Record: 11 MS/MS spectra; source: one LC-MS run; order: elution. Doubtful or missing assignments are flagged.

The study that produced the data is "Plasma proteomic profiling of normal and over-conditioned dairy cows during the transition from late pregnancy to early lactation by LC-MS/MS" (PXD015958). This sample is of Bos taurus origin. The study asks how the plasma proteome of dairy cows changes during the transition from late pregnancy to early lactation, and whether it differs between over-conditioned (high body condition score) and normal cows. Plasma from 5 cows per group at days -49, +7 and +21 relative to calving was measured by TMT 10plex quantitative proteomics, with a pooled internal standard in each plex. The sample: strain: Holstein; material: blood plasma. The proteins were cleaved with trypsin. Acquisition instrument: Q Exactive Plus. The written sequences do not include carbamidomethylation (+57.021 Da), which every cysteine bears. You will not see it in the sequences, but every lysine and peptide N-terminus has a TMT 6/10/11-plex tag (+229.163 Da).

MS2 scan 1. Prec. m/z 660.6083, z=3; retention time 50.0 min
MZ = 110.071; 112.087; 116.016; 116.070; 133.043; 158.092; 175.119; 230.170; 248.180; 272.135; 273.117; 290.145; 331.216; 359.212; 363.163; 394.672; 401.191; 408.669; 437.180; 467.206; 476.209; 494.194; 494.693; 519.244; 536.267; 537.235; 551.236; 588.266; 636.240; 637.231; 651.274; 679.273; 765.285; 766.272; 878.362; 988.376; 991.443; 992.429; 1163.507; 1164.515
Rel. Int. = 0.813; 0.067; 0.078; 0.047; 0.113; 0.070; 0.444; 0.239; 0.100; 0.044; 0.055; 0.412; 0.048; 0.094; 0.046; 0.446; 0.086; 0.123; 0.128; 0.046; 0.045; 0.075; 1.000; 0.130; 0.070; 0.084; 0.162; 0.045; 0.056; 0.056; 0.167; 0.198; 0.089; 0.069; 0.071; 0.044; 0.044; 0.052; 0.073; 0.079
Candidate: ECCHGDLLECADDR selected as M+1 - 75%; something unlisted - 25%
Observed mass: 1978.803 Da (M+1 peak)
Labelled peaks: imm. H 110.071, imm. R-NH3 112.087, imm. C(cam) 133.043, y1-NH3 158.092, y1 175.119, cleaved tag 230.170, y2-H2O 272.135, y2-NH3 273.117, y2 290.145, a1 331.216, b1 359.212, b4^2 408.669, b5^2 437.180, y4 476.209, b6^2 494.693, b2 519.244, b7^2 551.236, y5 636.240, a3 651.274, b3 679.273, y6 765.285, y7 878.362, b6 988.376, y8 991.443, y10 1163.507, y10 isotope 1164.515

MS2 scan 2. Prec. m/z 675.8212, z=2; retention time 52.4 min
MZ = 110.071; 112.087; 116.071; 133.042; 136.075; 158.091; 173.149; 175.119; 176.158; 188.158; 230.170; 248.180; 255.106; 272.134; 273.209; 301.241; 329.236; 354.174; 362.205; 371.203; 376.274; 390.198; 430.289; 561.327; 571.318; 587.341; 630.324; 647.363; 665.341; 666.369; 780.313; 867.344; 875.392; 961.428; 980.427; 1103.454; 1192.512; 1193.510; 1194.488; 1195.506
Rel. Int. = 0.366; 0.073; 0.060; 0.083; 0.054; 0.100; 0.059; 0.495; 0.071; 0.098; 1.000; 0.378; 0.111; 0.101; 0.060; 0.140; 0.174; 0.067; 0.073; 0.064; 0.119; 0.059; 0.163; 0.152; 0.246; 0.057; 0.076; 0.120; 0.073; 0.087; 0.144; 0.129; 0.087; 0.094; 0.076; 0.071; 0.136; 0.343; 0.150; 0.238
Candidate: CCTESLVN[-17.0265]R - 75%; something unlisted - 25%
Observed mass: 1349.628 Da
Labelled peaks: imm. R-NH3 112.087, imm. C(cam) 133.042, y1-NH3 158.091, y1 175.119, cleaved tag 230.170, y2-NH3 255.106, y2 272.134, y3-NH3 354.174, a1 362.205, y3 371.203, b1 390.198, y5 571.318, b4 780.313, b5 867.344, y8 961.428, b6 980.427

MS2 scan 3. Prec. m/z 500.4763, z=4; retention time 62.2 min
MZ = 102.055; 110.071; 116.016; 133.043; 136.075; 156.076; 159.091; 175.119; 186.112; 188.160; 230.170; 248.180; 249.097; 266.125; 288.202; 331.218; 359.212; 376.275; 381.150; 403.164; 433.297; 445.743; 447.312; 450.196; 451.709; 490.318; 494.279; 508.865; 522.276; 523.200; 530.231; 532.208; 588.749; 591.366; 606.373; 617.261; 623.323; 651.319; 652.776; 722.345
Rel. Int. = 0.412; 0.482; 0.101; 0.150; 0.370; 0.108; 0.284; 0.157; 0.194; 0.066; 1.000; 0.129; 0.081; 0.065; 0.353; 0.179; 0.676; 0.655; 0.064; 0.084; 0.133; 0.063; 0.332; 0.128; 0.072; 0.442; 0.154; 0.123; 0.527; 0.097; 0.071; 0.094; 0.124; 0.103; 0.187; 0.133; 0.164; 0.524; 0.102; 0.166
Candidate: EYEATLEECCAK with a calcium ion in place of two protons (+37.947 Da) (unlocalised) - 90%
Species: Bos taurus
Observed mass: 1997.876 Da
Labelled peaks: imm. E 102.055, imm. C(cam) 133.043, imm. Y 136.075, cleaved tag 230.170, a1 331.218, b1 359.212, y1 376.275, y2 447.312, a2 494.279, b2 522.276, y6-H2O^2 523.200, y6^2 532.208, y7^2 588.749, a3 623.323, b3 651.319

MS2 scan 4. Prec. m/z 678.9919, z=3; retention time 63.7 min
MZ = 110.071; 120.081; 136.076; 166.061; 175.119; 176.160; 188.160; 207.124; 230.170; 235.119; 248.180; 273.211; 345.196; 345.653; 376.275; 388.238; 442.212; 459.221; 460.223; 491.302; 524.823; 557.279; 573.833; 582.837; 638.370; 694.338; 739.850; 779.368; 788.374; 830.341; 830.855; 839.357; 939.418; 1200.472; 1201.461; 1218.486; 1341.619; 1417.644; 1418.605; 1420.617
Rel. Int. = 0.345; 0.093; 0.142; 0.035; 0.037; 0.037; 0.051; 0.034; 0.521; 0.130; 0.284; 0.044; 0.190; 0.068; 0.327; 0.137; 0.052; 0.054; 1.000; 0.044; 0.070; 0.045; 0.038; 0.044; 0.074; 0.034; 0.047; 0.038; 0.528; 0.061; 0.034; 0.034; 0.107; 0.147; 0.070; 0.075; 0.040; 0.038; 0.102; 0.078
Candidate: no reliable match
Observed mass: 2033.954 Da

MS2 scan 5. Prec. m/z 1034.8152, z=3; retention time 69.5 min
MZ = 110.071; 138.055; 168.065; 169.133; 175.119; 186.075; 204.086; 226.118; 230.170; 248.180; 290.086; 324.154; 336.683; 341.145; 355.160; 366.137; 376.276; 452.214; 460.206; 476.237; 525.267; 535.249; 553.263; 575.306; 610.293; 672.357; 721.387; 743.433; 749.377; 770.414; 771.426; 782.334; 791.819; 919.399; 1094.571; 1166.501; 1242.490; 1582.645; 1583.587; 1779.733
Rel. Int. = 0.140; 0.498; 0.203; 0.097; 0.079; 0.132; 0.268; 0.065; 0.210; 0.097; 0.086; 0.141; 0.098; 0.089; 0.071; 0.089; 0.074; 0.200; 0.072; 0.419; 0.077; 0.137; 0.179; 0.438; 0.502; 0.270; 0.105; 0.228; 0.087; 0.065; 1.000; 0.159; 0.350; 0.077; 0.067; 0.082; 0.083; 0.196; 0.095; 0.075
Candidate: MDVPVPPEQTPVPQDCYHGN[+0.9840]GQSYR selected as M+1 - 90%
Matched intensity: 68%
Species: Bos taurus
Observed mass: 3101.424 Da (M+1 peak)
Labelled peaks: imm. H 110.071, y1 175.119, int PQ 226.118, cleaved tag 230.170, int PPE 324.154, int PQD 341.145, int PEQ 355.160, int PPEQ 452.214, y8^2 460.206, b2 476.237, int PPEQT 553.263, b3 575.306, y5 610.293, b4 672.357, a5 743.433, b5 771.426, y7 782.334, y13^2 791.819, y8 919.399, b8 1094.571, y10 1242.490, y13 1582.645

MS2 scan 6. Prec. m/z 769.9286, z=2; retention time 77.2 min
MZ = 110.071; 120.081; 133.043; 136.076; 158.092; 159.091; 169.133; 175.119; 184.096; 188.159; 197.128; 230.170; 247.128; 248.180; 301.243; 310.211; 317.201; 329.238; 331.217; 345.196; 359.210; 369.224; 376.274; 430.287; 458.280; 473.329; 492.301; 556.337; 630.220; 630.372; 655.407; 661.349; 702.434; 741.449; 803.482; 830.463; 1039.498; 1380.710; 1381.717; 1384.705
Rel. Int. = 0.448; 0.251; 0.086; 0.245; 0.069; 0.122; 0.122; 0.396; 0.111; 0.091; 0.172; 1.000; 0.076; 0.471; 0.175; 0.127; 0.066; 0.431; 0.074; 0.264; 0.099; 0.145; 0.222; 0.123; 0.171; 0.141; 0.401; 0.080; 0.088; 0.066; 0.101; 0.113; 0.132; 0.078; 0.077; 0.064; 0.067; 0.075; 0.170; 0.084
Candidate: EYGFQNALIVR - 50%; something unlisted - 50%
Observed mass: 1537.843 Da
Labelled peaks: imm. F 120.081, imm. Y 136.076, y1-NH3 158.092, y1 175.119, cleaved tag 230.170, a1 331.217, b1 359.210, b7 1039.498

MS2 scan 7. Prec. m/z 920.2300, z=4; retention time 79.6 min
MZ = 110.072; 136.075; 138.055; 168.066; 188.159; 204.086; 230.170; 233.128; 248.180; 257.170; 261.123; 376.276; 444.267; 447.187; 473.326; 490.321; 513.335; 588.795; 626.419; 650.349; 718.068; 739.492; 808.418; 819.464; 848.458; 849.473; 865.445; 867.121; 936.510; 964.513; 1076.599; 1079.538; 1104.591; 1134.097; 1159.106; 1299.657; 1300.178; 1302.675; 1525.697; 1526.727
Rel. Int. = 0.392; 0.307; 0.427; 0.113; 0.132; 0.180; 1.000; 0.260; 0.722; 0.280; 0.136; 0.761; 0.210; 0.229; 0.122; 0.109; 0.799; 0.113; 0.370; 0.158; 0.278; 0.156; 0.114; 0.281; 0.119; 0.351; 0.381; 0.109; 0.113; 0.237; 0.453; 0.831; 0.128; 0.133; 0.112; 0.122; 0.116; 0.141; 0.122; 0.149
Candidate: FLCTGGVDPYADPNTCKGDSGGPLIIHK selected as M+1 - 70%; FLCTGGVDPYADPN[+0.9840]TCKGDSGGPLIIHK - 10%; something unlisted - 20%
Either deamidation, or the instrument picked a heavier isotope.
Observed mass: 3676.891 Da (M+1 peak)
Labelled peaks, assuming the first: imm. H 110.072, imm. Y 136.075, cleaved tag 230.170, int PY-CO 233.128, y2^2 257.170, int PY 261.123, y1 376.276, int DPYA 447.187, b2 490.321, y2 513.335, y3 626.419, b3 650.349, y16^3 718.068, y4 739.492, b5 808.418, b6 865.445, a7 936.510, b7 964.513, y16^2 1076.599, b8 1079.538, y17^2 1134.097, b12 1525.697

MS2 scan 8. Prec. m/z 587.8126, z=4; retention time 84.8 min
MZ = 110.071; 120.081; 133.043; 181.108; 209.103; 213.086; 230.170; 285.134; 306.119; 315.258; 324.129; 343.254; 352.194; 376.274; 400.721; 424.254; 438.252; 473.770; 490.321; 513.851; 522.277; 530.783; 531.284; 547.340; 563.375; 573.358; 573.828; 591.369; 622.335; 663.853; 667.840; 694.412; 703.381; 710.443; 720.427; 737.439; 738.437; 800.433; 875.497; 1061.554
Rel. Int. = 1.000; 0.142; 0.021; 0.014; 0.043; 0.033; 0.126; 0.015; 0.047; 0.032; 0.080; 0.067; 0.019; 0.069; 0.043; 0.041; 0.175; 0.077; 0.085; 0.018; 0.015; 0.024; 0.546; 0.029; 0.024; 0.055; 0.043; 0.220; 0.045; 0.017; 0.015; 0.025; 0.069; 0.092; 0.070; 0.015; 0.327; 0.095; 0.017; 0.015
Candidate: LFTFHADICTLPD[-18.0106]TEK - 35%; LFTFHADICTLPDT[-18.0106]EK - 30%; LFTFHADICTLPDTE[-18.0106]K - 20%
The doubt is over which residue is modified.
Species: Bos taurus
Observed mass: 2347.221 Da
Labelled peaks, assuming the first: imm. H 110.071, imm. F 120.081, imm. C(cam) 133.043, int HA-CO 181.108, int HA 209.103, cleaved tag 230.170, int FH 285.134, a1 315.258, int HAD 324.129, b1 343.254, y4^2 352.194, y1 376.274, y5^2 400.721, b5^2 438.252, b6^2 473.770, b2 490.321, b7-H2O^2 522.277, b7^2 531.284, a3 563.375, b3-H2O 573.358, b3 591.369, b9^2 667.840, y4 703.381, a4 710.443, b4-H2O 720.427, b4 738.437, y5 800.433, b5 875.497, b7 1061.554

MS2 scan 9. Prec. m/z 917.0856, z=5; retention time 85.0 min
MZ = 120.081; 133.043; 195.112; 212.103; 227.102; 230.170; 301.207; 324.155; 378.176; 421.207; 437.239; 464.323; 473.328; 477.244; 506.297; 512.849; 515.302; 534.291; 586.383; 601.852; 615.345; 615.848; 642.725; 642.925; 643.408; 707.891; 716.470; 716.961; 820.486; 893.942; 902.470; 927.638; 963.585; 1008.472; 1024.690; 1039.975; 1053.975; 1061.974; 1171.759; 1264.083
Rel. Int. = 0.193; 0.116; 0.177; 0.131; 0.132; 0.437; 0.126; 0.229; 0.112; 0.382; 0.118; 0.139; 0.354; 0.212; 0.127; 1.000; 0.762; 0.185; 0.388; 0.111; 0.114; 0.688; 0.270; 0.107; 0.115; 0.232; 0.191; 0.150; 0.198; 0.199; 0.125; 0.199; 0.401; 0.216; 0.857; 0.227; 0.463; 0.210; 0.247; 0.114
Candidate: AVDPTCKPSPCDCCPPPELP[+15.9949]GGPSVFIFPPKPK - 20%; AVDPTCKPSPCDCCPPP[+15.9949]ELPGGPSVFIFPPKPK - 5%; AVDPTCKPSPCDCCP[+15.9949]PPELPGGPSVFIFPPKPK - 5%; AVDPTCKPSPCDCCPP[+15.9949]PELPGGPSVFIFPPKPK - 5%; something unlisted - 65%
The doubt is over which residue is modified.
Observed mass: 4580.392 Da
Labelled peaks, assuming the first: imm. F 120.081, imm. C(cam) 133.043, int PP 195.112, int GGP 212.103, int PE 227.102, cleaved tag 230.170, b1 301.207, int PPE 324.155, int PPPE 421.207, int PPEL 437.239, y4^2 464.323, y2 473.328, y5^2 512.849, b3 515.302, int PPPEL 534.291, y6^2 586.383, int CKP 615.345, b7^2 615.848, y7^2 642.925, b9^2 707.891, b12^2 893.942, y4 927.638, y5 1024.690, b14^2 1053.975, y6 1171.759, b18^2 1264.083

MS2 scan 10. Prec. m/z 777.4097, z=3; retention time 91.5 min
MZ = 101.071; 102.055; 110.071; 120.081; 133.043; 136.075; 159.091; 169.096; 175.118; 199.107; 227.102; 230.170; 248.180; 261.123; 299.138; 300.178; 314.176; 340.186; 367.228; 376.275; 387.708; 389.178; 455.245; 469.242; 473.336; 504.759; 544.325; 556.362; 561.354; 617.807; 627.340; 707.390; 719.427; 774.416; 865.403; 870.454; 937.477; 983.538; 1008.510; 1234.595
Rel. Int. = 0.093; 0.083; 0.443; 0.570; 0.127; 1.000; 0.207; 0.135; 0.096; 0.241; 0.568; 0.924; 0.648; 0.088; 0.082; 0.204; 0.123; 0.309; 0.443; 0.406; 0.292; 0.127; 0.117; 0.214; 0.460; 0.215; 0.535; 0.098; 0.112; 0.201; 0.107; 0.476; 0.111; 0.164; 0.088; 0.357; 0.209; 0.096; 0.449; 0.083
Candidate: HPYFYAPELLYYAN[-17.0265]K - 70%; something unlisted - 30%
Observed mass: 2329.207 Da
Labelled peaks: imm. E 102.055, imm. H 110.071, imm. F 120.081, imm. Y 136.075, int AP 169.096, int PE-CO 199.107, int PE 227.102, cleaved tag 230.170, int PY 261.123, b3^2 314.176, int PEL 340.186, b1 367.228, y1 376.275, b4^2 387.708, b5^2 469.242, b6^2 504.759, y3 544.325, b8^2 617.807, b3 627.340, y4 707.390, b4 774.416, y5 870.454, b5 937.477, y6 983.538, b6 1008.510, b8 1234.595

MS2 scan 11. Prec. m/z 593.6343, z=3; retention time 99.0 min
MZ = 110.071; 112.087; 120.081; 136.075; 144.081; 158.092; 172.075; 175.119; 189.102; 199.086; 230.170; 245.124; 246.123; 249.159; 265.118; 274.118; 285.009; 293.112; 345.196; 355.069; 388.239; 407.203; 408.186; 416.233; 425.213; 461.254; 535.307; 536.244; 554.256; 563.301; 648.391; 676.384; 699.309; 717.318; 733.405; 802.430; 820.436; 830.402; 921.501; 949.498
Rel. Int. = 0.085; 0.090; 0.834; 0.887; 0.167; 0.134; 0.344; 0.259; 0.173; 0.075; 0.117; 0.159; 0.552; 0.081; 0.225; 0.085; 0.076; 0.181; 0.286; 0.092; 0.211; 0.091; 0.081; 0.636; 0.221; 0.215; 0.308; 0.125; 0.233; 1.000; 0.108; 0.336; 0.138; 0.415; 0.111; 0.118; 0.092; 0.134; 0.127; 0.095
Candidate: DAFLGS[-18.0106]FLYEYSR - 70%; something unlisted - 30%
Observed mass: 1777.881 Da
Labelled peaks: imm. R-NH3 112.087, imm. F 120.081, imm. Y 136.075, y1-NH3 158.092, y1 175.119, cleaved tag 230.170, y2-NH3 245.124, int YE-CO 265.118, int GS[-18.0106]F 274.118, int YE 293.112, b1 345.196, a2 388.239, y3-H2O 407.203, y3-NH3 408.186, b2 416.233, y3 425.213, a3 535.307, y4-H2O 536.244, y4 554.256, b3 563.301, a4 648.391, b4 676.384, y5-H2O 699.309, y5 717.318, b5 733.405, b6 802.430, y6 830.402, a7 921.501, b7 949.498